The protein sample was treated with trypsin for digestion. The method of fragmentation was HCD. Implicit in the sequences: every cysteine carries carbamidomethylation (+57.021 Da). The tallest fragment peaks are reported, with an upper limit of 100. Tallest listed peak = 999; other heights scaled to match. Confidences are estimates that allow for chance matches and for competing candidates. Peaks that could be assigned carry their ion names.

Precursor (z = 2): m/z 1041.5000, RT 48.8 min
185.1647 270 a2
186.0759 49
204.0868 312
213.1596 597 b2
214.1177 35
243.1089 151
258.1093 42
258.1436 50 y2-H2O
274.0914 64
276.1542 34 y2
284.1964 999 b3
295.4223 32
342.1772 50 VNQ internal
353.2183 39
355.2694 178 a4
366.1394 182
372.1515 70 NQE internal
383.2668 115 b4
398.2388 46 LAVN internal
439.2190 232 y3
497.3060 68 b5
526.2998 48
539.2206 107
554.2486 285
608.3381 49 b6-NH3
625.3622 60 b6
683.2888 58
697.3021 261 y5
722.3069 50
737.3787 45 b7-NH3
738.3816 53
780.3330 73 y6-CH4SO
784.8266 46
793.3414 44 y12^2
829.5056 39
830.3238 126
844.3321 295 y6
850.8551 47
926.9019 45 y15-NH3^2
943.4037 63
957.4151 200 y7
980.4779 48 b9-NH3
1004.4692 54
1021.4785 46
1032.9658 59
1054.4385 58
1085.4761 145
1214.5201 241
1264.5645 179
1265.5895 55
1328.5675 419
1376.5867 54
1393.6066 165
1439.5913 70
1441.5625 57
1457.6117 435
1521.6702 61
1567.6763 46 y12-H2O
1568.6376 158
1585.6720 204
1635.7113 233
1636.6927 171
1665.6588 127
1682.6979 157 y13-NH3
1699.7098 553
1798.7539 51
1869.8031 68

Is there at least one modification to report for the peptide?
Reportable modification: yes; oxidation on M12.

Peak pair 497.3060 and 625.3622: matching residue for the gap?
Subtraction gives 128.0562, which matches the residue mass of glutamine (Q) (128.0586).

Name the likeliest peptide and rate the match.
VLAVNQENEKLM(+15.99)EEYEK, 90%

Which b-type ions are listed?
b2, b3, b4, b5 and b6.

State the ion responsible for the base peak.
The ion at m/z 284.1964 is b3, corresponding to the first 3 residues (VLA), charge 1+.

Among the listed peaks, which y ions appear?
y2, y3, y5, y6, y7 and y12.